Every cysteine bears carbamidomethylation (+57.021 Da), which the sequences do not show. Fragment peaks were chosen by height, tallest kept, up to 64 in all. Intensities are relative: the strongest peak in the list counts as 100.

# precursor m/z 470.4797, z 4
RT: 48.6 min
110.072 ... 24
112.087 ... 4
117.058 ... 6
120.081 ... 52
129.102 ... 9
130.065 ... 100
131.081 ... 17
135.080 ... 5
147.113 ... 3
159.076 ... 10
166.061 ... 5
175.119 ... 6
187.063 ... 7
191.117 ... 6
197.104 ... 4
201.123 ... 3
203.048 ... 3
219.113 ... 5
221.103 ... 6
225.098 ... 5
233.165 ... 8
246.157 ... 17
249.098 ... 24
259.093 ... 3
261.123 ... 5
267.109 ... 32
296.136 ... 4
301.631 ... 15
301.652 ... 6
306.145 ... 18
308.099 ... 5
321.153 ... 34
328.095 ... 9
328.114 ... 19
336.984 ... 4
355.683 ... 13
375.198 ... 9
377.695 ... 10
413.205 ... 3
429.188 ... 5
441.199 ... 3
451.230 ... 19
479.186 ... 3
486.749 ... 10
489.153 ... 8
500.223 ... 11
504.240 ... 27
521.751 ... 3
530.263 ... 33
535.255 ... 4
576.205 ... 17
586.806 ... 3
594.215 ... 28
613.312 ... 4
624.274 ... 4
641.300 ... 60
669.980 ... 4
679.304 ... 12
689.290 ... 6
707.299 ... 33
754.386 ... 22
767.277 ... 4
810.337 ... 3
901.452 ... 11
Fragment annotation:
y1 175.119
y2 246.157
y3 375.198
y4 504.240
y5 641.300
y5++ 321.153
y6 754.386
y6++ 377.695
y7 901.452
y7++ 451.230
y8++ 486.749
y9++ 530.263
y10++ 586.806
b2 267.109
b4 479.186
b5 594.215
b6 707.299
y5-NH3 624.274
y9-NH3++ 521.751
b2-H2O 249.098
b5-H2O 576.205
b6-H2O 689.290
a6 679.304
int SA-CO 131.081
int SA 159.076
int AF-CO 191.117
int LS 201.123
int AF 219.113
int EE 259.093
int SAF 306.145
int PDD 328.114
int PDDL 441.199
imm. H 110.072
imm. R-NH3 112.087
imm. F 120.081
Best candidate: EHPDDLLSAFIHEEAR (prob. 0.99)
Modifications: none | Chemical formula: C82H123N23O28 | Calculated monoisotopic mass: 1877.8908 Da | Mass error: -0.6 ppm | Explained intensity: 69% | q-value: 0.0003 | Stretches of unproven order: E1-H2, P3-D4

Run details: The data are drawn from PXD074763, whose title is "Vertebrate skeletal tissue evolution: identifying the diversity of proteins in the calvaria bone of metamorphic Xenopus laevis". In terms of species, the sample is from Xenopus laevis. The study characterises the protein composition of calvaria (frontoparietal) bone from metamorphic Xenopus laevis tadpoles, to compare variation between sister proteins produced by gene duplication. Bone matrix proteins were extracted sequentially with guanidine (E1) and then EDTA (E2) and analysed by shotgun proteomics. Sample conditions: material: calvaria bone (frontoparietal); time: stage NF60 (metamorphic tadpole). The enzyme used for digestion was trypsin. Acquisition: HCD on Q Exactive HF-X.